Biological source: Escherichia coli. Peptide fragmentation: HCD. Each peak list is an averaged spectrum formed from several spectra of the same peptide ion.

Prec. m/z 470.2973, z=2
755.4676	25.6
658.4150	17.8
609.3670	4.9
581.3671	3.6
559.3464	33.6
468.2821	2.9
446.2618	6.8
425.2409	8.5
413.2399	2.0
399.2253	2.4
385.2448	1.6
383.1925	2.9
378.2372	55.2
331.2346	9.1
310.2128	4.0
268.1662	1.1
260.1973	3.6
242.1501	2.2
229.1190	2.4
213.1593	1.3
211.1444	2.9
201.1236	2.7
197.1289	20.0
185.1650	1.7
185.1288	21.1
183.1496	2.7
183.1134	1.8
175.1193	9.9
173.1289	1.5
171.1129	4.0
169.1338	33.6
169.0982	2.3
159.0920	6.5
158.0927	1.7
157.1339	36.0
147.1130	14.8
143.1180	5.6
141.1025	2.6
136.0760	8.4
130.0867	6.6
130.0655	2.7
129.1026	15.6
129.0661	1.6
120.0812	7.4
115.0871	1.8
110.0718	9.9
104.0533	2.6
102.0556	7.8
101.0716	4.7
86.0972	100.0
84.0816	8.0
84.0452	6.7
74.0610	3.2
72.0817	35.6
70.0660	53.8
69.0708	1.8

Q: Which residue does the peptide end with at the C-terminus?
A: Lysine, K.

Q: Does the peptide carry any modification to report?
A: No, there is none to report.

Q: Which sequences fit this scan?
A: IAPVLDALK
Confidence: 99%

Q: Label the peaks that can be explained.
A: 70.0660 [imm P]; 72.0817 [imm V]; 84.0816 [imm K-NH3]; 86.0972 [imm L/I]; 129.1026 [y1-H2O+]; 130.0867 [y1-NH3+]; 141.1025 [int(AP-CO)]; 147.1130 [y1+]; 157.1339 [a2+]; 169.0982 [int(AP)]; 169.1338 [int(PV-CO)]; 185.1288 [b2+]; 185.1650 [int(VL-CO)]; 197.1289 [int(PV)]; 201.1236 [int(LD-CO)]; 213.1593 [int(VL)]; 229.1190 [int(LD)]; 260.1973 [y2+]; 268.1662 [int(APV)]; 310.2128 [int(PVL)]; 331.2346 [y3+]; 378.2372 [y7++]; 399.2253 [int(VLDA)]; 413.2399 [int(LDAL)]; 425.2409 [int(PVLD)]; 446.2618 [y4+]; 559.3464 [y5+]; 581.3671 [a6+]; 609.3670 [b6+]; 658.4150 [y6+]; 755.4676 [y7+]

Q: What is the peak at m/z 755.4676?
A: The ion y7+ gives the peak at m/z 755.4676; it corresponds to the last 7 residues (PVLDALK), charge 1+.

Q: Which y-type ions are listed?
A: y1, y2, y3, y4, y5, y6 and y7.

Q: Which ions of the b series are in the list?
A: b2 and b6.